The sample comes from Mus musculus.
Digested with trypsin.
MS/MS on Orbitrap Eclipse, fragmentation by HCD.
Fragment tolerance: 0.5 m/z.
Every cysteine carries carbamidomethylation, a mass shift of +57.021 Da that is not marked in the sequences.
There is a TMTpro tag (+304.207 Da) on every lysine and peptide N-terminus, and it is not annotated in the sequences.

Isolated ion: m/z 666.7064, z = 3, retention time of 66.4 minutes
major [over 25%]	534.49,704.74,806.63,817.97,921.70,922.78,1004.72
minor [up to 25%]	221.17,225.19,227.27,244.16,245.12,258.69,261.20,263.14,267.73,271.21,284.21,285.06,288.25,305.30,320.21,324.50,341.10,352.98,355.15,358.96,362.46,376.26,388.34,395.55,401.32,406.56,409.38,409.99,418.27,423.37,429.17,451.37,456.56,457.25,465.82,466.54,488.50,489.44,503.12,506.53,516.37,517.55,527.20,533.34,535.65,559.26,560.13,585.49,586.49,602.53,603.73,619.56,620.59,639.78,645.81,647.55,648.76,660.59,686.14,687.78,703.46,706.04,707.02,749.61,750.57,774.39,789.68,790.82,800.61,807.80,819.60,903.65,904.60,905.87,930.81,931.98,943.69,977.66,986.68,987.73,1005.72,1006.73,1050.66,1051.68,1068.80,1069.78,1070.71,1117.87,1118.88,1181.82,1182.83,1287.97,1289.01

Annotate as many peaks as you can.
488.50,y4
602.53,y5 +N
749.61,y6 +F
806.63,y7 +G
921.70,y8 +D
1068.80,y9 +M[Oxidation]
1181.82,y10 +L
406.56,b1 +T
534.49,b2 +Q
647.55,b3 +L
324.50,b3(2+)
704.74,b4 +G
352.98,b4(2+)
930.81,b6 +LL
585.49,y5-NH3
506.53,a2
619.56,a3
789.68,a5 or y7-NH3
489.44,y4 M+1
535.65,b2 M+1
603.73,y5 M+1
750.57,y6 M+1
807.80,y7 M+1
1069.78,y9 M+1
1182.83,y10 M+1

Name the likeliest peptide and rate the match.
TQLGLLM[Oxidation]DGFNSLLR
Confidence: 99%

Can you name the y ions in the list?
y4, y5, y6, y7, y8, y9 and y10.

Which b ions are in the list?
b1, b2, b3, b4 and b6.

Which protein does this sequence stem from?
Phosphatidylinositol-3-phosphatase SAC1 (Sacm1l, Q9EP69), residues 466 to 480.

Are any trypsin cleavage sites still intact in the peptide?
There are none.